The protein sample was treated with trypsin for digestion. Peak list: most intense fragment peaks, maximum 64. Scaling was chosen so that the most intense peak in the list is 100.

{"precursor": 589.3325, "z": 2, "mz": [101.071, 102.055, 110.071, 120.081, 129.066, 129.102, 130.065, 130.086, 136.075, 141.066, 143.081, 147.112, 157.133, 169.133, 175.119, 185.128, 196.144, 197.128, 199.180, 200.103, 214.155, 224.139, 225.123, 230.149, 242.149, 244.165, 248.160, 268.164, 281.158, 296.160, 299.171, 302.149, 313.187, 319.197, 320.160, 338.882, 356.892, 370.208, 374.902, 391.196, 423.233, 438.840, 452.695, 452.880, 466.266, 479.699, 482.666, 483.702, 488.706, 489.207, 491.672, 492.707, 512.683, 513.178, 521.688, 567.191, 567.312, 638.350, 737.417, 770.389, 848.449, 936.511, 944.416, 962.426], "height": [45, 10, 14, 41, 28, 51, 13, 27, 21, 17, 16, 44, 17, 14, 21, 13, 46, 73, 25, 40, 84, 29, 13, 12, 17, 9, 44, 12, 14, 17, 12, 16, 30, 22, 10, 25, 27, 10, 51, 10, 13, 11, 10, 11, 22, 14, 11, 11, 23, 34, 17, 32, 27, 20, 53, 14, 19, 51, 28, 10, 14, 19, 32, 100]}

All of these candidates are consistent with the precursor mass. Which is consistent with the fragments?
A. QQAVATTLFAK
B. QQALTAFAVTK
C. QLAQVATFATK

It's C: QLAQVATFATK. Counting the matched b and y ions gives 1 for A, 3 for B and 10 for C.

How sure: 99%
Peak assignments:
214.155: a2
638.350: y6
129.102: y1-H2O
101.071: a1
147.112: y1
248.160: y2
120.081: immonium F
313.187: b3
224.139: b2-H2O
737.417: y7
130.086: y1-NH3
466.266: y4
319.197: y3
936.511: y9
567.312: y5
242.149: b2
296.160: b3-NH3
302.149: internal ATF-H2O
848.449: y8-NH3
225.123: b2-NH3
423.233: b4-H2O
230.149: y2-H2O
299.171: internal AQV
370.208: internal AQVA
320.160: internal ATF
391.196: internal ATFA